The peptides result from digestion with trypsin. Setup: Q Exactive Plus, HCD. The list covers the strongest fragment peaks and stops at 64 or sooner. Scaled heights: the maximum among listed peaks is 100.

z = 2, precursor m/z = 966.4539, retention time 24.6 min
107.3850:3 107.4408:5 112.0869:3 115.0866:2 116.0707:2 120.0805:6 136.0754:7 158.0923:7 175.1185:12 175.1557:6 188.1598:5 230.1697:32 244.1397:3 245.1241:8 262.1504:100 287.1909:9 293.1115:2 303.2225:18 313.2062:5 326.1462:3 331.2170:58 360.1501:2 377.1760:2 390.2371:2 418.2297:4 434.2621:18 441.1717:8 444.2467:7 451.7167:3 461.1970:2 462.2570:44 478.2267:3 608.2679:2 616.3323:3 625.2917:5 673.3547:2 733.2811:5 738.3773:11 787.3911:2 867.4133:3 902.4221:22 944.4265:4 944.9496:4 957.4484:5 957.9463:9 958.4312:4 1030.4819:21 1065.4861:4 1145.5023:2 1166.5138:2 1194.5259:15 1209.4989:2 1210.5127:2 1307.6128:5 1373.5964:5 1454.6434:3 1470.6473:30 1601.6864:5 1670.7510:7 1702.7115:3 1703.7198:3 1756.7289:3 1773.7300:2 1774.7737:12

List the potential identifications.
[TMT6plex]-TMPGGNDYEIFTDSR, 0.99

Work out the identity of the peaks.
ion	m/z
y1	175.1185
y2	262.1504
y3	377.1760
y4	478.2267
y5	625.2917
y6	738.3773
y7	867.4133
y8	1030.4819
y9	1145.5023
y12	1373.5964
y13	1470.6473
y14	1601.6864
b1	331.2170
b2	462.2570
b4	616.3323
b5	673.3547
b6	787.3911
b7	902.4221
b8	1065.4861
b9	1194.5259
b10	1307.6128
b13	1670.7510
y1-NH3	158.0923
y2-H2O	244.1397
y2-NH3	245.1241
y3-NH3	360.1501
y4-NH3	461.1970
y5-NH3	608.2679
b2-H2O	444.2467
a1	303.2225
a2	434.2621
p-H2O^2+	957.4484
p-NH3^2+	957.9463
internal-YE	293.1115
internal-PGGN	326.1462
internal-PGGND	441.1717
imm(R-NH3)	112.0869
imm(F)	120.0805
imm(Y)	136.0754
cleaved tag	230.1697

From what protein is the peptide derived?
Phosphomannomutase (PMM2, A0A8V0Z0B1), residues 244 to 258 (shared; other genes: 1).

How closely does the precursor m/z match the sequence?
The calculated m/z is 966.4540, so the error is -0.1 ppm.